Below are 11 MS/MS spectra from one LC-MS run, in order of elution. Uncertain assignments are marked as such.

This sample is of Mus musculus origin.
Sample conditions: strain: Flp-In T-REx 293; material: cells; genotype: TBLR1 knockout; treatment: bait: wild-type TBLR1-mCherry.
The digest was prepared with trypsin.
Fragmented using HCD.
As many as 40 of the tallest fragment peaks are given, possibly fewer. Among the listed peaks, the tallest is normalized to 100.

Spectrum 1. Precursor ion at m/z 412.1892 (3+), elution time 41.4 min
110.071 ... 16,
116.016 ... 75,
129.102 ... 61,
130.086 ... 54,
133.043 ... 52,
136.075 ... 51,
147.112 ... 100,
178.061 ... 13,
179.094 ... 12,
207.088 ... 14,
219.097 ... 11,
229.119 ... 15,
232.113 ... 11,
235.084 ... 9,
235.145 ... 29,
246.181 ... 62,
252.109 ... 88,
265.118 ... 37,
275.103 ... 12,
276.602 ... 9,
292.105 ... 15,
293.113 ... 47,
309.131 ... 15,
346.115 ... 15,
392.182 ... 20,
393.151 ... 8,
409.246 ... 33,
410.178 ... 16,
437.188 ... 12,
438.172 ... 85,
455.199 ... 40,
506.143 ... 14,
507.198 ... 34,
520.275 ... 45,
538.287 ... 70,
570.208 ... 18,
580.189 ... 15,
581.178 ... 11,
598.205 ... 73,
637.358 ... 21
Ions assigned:
y1 147.112
y2 246.181
y3 409.246
y4 538.287
y5 637.358
b2 252.109
b3 309.131
b4 438.172
b5 598.205
y1-H2O 129.102
y1-NH3 130.086
y4-H2O 520.275
b5-H2O 580.189
a4 410.178
a5 570.208
int VE 229.119
int EY-CO 265.118
int EY-H2O 275.103
int EY 293.113
int VEY 392.182
imm(H) 110.071
imm(C(cam)) 133.043
imm(Y) 136.075
Peptide matches:
  [+57.0215]-GHGEC[+57.0215]VEYVK (prob. 0.70)

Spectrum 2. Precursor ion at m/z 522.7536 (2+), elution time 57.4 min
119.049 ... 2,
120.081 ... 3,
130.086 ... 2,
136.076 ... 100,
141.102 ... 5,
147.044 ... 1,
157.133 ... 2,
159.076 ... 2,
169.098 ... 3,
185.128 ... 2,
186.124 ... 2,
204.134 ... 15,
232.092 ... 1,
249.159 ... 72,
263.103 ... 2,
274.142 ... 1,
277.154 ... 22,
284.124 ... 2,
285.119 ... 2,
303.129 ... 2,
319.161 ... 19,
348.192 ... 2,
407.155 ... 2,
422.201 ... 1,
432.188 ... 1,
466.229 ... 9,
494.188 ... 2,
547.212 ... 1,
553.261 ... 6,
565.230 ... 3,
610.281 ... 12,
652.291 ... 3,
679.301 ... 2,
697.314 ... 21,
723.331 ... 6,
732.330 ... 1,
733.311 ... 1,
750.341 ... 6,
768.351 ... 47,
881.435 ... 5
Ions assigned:
y1 204.134
y2 319.161
y3 466.229
y4 553.261
y5 610.281
y6 697.314
y7 768.351
y8 881.435
b2 277.154
b3 348.192
y1-H2O 186.124
y6-H2O 679.301
y7-H2O 750.341
a2 249.159
int LA-CO 157.133
int AS 159.076
int LA 185.128
int SGS 232.092
int FD 263.103
int ASGS 303.129
int GSFD 407.155
imm(F) 120.081
imm(Y) 136.076
Peptide matches:
  YLASGSFDK[+57.0215] (prob. 0.70)

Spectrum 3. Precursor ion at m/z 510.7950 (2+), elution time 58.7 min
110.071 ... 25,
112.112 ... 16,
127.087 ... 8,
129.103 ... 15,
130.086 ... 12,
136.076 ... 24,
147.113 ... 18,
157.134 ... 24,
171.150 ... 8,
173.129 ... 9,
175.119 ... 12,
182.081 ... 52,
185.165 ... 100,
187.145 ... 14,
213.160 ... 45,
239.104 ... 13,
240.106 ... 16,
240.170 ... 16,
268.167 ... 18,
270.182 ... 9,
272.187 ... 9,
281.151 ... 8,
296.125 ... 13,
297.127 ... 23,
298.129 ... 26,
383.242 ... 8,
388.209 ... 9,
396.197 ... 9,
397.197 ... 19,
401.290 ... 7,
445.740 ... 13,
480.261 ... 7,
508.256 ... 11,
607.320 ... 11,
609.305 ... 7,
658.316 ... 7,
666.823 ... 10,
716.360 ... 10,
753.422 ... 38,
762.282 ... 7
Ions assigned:
y1 147.113
y3 383.242
y7 753.422
b2 268.167
b7++ 388.209
y1-H2O 129.103
y1-NH3 130.086
a1 112.112
a2 240.170
imm(H) 110.071
Peptide matches:
  [+26.0157]-LQGEIAHVK (prob. 0.85)
Calculated mass: 1019.5764 Da
Share of listed intensity explained: 25%
Protein: Keratin, type II cytoskeletal 2 epidermal (KRT2, P35908)
Residues: 406-414
Organism: Homo sapiens
Residues whose order the peaks leave open: L1-Q2, G3-A6

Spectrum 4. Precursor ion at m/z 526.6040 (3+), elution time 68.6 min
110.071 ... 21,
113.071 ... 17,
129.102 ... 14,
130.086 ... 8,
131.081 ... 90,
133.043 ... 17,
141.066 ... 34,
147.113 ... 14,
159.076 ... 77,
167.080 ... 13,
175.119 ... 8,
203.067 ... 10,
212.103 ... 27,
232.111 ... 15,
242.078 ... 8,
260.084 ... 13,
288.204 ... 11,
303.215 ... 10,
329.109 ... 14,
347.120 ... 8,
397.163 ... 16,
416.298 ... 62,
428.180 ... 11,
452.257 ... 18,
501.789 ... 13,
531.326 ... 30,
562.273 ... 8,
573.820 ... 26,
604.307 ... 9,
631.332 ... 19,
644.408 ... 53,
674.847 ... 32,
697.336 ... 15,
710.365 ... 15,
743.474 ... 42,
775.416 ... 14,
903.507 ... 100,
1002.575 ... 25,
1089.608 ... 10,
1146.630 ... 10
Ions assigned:
y1 147.113
y2 303.215
y3 416.298
y4 531.326
y5 644.408
y6 743.474
y7 903.507
y7++ 452.257
y8 1002.575
y8++ 501.789
y9 1089.608
y10 1146.630
y10++ 573.820
y11++ 631.332
y12++ 674.847
y13++ 710.365
b2 159.076
y1-H2O 129.102
y1-NH3 130.086
b2-H2O 141.066
b3-H2O 212.103
a2 131.081
int SD 203.067
int SDGS 347.120
imm(C(cam)) 133.043
Peptide matches:
  ASASDGSVC[+57.0215]VLDLRK (prob. 0.99)
Calculated mass: 1576.7879 Da
Share of listed intensity explained: 80%
Peptide ends: one end was not made by the enzyme
Residues whose order the peaks leave open: A1-S2

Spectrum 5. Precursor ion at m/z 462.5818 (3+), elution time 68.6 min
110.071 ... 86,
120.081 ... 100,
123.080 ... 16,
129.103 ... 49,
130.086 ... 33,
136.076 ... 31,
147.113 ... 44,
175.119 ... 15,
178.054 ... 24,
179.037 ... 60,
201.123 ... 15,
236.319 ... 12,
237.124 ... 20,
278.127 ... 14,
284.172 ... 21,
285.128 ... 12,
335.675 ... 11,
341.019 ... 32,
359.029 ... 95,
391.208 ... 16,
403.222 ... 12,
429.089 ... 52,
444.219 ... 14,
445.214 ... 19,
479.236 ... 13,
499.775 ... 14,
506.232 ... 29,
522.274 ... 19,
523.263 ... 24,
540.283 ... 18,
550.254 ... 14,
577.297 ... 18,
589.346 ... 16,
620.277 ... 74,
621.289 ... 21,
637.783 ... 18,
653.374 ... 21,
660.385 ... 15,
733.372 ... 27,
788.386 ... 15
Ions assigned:
y1 147.113
y2 284.172
y4 540.283
y5 653.374
b2 278.127
b3 391.208
b4 506.232
b5 620.277
b6 733.372
y1-H2O 129.103
y1-NH3 130.086
y4-NH3 523.263
b8-NH3++ 479.236
imm(H) 110.071
Peptide matches:
  [+26.0157]-HNLDNLLQQHK (prob. 0.85)
Calculated mass: 1384.7211 Da
Share of listed intensity explained: 41%
Protein: Nuclear receptor corepressor 1 (Ncor1, Q60974)
Residues: 672-682
Organism: Mus musculus
Residues whose order the peaks leave open: H1-N2

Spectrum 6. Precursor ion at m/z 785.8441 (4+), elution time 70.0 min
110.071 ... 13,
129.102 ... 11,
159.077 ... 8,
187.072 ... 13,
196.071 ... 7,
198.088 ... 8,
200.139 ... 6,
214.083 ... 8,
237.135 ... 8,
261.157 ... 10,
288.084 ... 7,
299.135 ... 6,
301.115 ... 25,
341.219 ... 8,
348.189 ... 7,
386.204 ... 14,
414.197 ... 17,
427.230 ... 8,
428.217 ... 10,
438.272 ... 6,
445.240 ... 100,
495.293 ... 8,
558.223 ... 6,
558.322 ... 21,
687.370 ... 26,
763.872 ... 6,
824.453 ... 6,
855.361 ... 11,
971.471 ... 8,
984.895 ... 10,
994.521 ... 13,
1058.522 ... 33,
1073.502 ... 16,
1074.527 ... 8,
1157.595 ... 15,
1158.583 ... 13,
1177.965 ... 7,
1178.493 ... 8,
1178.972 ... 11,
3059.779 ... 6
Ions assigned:
y2 261.157
y3 348.189
y4 445.240
y5 558.322
y6 687.370
y10 1073.502
b2 187.072
b6 558.223
b18++ 984.895
b22++ 1177.965
y1-H2O 129.102
y4-H2O 427.230
y4-NH3 428.217
a2 159.077
int DGD 288.084
int PSN 299.135
int ENG 301.115
imm(H) 110.071
Peptide matches:
  GEENGAHTIANNHTDM[+15.9949]MEVDGDVEIPSNK (prob. 0.50)
  GEENGAHTIANNHTDMM[+15.9949]EVDGDVEIPSNK (prob. 0.40)
Localization is not certain.
Protein: F-box-like/WD repeat-containing protein TBL1XR1 (Tbl1xr1, Q8BHJ5)
Residues: 133-161
Organism: Mus musculus

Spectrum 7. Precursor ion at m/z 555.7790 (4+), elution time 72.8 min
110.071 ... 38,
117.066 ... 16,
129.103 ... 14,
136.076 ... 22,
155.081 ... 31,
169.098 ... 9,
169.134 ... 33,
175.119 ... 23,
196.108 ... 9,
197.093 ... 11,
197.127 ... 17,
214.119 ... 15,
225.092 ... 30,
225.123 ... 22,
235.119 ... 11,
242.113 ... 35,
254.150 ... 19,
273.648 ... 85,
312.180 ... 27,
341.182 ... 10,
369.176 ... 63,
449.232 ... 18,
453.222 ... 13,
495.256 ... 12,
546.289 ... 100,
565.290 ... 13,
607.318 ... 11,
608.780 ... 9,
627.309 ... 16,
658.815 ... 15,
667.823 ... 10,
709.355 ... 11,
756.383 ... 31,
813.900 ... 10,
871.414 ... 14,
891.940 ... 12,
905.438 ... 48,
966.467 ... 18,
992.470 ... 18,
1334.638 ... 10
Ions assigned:
y1 175.119
y2 312.180
y3 449.232
y3++ 225.123
y4 546.289
y4++ 273.648
y7 905.438
y7++ 453.222
y8 992.470
y10++ 608.780
y13++ 756.383
y14++ 813.900
y16++ 891.940
y17+++ 627.309
b2 242.113
b3 341.182
b5 495.256
b7 709.355
a1 117.066
a2 214.119
int PG 155.081
int PV-CO 169.134
int PV 197.127
int PH 235.119
int VPG 254.150
int PGVD 369.176
int PVVSHS 607.318
imm(H) 110.071
Peptide matches:
  [+57.0215]-SPVPGVDPVVSHSPFDPHHR (prob. 0.70)

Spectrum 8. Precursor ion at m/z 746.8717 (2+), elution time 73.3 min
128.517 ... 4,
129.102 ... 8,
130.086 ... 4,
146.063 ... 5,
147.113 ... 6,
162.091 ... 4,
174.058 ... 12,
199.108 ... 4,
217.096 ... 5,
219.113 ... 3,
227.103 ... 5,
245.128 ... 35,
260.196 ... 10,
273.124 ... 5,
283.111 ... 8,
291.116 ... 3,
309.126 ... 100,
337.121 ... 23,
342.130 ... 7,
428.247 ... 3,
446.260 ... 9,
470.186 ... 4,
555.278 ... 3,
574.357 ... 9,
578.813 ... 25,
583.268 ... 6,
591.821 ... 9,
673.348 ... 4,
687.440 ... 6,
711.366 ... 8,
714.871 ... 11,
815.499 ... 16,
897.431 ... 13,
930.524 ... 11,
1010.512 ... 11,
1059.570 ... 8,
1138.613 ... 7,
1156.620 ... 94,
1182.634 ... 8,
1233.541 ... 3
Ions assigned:
y1 147.113
y2 260.196
y8 897.431
y9 1010.512
b11 1233.541
y1-H2O 129.102
y1-NH3 130.086
Peptide matches:
  [+26.0157]-DANRLNSGSYELK (prob. 0.35)

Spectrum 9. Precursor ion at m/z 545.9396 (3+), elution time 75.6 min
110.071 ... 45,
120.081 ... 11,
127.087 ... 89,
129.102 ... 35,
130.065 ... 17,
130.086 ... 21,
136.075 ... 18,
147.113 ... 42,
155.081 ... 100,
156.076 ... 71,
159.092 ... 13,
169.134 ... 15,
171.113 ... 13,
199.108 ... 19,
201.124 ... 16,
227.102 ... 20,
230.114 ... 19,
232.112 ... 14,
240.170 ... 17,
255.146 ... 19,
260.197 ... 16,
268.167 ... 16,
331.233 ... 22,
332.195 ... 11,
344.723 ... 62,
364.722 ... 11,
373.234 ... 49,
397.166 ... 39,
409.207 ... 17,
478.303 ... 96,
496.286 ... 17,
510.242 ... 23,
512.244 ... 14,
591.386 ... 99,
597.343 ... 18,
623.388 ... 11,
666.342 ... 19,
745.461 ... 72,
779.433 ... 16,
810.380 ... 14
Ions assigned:
y1 156.076
y2 255.146
y5 496.286
y6 597.343
b3 397.166
b4 510.242
b6 810.380
a2 232.112
int TGA 230.114
imm(H) 110.071
imm(W) 159.092
Peptide matches:
  C[+57.0215]VHIWNTQTGALVH (prob. 0.99)
Calculated mass: 1634.7987 Da
Share of listed intensity explained: 23%
Protein: F-box-like/WD repeat-containing protein TBL1XR1 (Tbl1xr1, Q8BHJ5)
Residues: 465-478
Organism: Mus musculus
Peptide ends: one end was not made by the enzyme
Residues whose order the peaks leave open: C1-H3, W5-N6, T7-Q8, G10-L12

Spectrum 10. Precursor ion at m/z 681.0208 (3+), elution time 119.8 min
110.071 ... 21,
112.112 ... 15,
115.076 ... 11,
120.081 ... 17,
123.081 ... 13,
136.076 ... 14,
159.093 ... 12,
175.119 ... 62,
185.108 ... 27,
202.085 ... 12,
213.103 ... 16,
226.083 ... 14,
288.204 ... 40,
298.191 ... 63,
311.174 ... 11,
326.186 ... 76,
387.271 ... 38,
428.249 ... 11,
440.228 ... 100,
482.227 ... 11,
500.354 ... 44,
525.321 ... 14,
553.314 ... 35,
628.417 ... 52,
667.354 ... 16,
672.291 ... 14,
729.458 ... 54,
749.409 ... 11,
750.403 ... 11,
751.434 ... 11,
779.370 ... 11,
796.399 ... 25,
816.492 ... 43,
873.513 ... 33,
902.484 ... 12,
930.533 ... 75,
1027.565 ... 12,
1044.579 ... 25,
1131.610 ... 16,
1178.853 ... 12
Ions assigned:
y1 175.119
y2 288.204
y3 387.271
y4 500.354
y5 628.417
y6 729.458
y7 816.492
y8 873.513
y9 930.533
y10 1044.579
y11 1131.610
b2 326.186
b3 440.228
b4 553.314
b5 667.354
b6 796.399
b6-NH3 779.370
a1 112.112
a2 298.191
a4 525.321
imm(W) 159.093
Peptide matches:
  [+26.0157]-IWNLNENSNGGSTQLVLR (prob. 0.85)
Calculated mass: 2040.0389 Da
Share of listed intensity explained: 76%
Protein: F-box-like/WD repeat-containing protein TBL1X (Tbl1x, Q9QXE7)
Residues: 208-225
Organism: Mus musculus
Residues whose order the peaks leave open: I1-W2

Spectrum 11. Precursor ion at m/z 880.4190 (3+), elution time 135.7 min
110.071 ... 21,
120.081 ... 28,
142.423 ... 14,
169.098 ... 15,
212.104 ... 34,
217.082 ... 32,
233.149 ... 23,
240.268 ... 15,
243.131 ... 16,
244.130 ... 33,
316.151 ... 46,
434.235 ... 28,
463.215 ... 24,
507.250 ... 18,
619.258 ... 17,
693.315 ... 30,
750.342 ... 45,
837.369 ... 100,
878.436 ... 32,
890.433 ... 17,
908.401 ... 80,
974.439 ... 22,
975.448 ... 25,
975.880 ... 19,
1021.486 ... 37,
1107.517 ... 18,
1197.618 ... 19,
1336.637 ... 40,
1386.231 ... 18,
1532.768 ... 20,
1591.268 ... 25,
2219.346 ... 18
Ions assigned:
y4 434.235
y7 693.315
y8 750.342
y9 837.369
y10 908.401
y11 1021.486
y14 1336.637
y16 1532.768
b2 217.082
b3 316.151
b4 463.215
b8-H2O 975.448
int NP 212.104
imm(F) 120.081
Peptide matches:
  SEVFIC[+57.0215]AWNPVSDLLASGSGDSTAR (prob. 0.90)
Calculated mass: 2638.2333 Da
Share of listed intensity explained: 61%
Peptide ends: one end was not made by the enzyme
Residues whose order the peaks leave open: S1-E2, I5-N9, P10-V11, S12-L14, S19-D21, S22-R25